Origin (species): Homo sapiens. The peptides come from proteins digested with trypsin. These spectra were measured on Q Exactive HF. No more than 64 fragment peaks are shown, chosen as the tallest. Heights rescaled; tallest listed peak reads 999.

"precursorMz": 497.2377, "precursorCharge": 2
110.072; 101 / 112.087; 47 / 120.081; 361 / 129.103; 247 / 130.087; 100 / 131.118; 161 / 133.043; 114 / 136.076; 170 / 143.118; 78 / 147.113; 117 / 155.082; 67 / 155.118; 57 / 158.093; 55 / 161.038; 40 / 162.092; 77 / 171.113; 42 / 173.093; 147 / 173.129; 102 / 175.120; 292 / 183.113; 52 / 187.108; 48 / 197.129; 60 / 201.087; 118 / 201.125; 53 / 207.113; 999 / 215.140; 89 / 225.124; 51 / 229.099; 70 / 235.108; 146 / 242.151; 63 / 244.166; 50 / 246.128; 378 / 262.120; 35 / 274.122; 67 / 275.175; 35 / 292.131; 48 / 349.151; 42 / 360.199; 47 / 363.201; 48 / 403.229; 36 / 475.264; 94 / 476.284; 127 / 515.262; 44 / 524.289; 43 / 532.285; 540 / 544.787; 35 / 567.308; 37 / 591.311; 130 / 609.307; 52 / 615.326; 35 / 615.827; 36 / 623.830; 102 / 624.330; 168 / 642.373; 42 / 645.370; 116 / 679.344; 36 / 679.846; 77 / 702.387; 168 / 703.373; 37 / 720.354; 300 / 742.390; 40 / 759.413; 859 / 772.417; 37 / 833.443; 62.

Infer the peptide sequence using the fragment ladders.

With a charge of 2+, the precursor at m/z 497.2377 amounts to 992.461 Da as a neutral molecule.

y series, read from the C-terminus, starting from water plus a proton (19.018):
y1 175.120: +156.102 = R
y3 363.201: +188.081 = a gap that fits G + M, or S + T (order open)
y4 476.284: +113.083 = L/I
y5 591.311: +115.027 = D
y6 720.354: +129.043 = E
y7 833.443: +113.089 = L/I
How far from the last y ion to MH+? 160.03 = C(+57.02)

These steps get as far as C[Carbamidomethyl]LEDL<188.081>R, leaving the gaps open. Each L may be isoleucine.

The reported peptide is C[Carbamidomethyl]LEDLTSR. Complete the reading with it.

188.081 = TS (calculated 188.080)
Calculated mass 992.460 Da; observed 992.461 Da.

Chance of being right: 99%
Identified fragments: imm. R-NH3 (112.087), a1 (133.043), y1-NH3 (158.093), y1 (175.120), a2 (246.128), b2 (274.122), y3 (363.201), y4 (476.284), y5 (591.311), y6 (720.354), y7 (833.443)